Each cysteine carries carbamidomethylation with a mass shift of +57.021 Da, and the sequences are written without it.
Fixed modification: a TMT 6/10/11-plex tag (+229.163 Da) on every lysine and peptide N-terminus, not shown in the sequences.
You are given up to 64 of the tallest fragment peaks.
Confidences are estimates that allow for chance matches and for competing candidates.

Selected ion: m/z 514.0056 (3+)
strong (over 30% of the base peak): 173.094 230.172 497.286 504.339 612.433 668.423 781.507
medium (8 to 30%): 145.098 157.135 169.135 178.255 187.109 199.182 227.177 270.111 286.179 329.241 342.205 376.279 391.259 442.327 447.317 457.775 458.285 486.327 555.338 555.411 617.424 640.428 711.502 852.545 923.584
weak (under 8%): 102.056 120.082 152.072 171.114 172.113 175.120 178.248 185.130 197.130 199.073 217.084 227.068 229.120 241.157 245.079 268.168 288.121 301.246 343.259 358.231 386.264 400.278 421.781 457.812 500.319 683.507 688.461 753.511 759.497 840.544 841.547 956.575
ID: VEPLIAALGAK [secure]
Chemical formula: C66[13C]8H128N14[15N]2O18 | Calculated mass: 1538.9802 Da | Backbone bonds with an ion: 10 of 10 | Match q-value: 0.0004 | Protein match: Sulfite reductase, dissimilatory-type beta subunit (Dhaf_0253, B8G0Q2) | Residues: 96-106 | Neutral mass: 1538.995 Da
Annotated peaks: 102.056 (E immonium) | 230.172 (tag ion) | 301.246 (a1) | 329.241 (b1) | 376.279 (y1) | 447.317 (y2) | 458.285 (b2) | 486.327 (y3-18) | 504.339 (y3) | 555.338 (b3) | 617.424 (y4) | 640.428 (a4) | 668.423 (b4) | 688.461 (y5) | 753.511 (a5) | 759.497 (y6) | 781.507 (b5) | 852.545 (b6) | 923.584 (b7)

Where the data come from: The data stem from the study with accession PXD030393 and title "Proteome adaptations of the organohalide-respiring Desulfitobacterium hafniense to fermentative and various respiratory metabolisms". The sample was prepared from Desulfitobacterium hafniense DCB-2. Recorded for this sample: strain: DCB-2; material: cells; extract: OFF-Gel peptide fraction; fraction: 02. Peptides were produced with trypsin as the protease. Mass spectrometer Orbitrap Fusion Lumos, fragmentation HCD.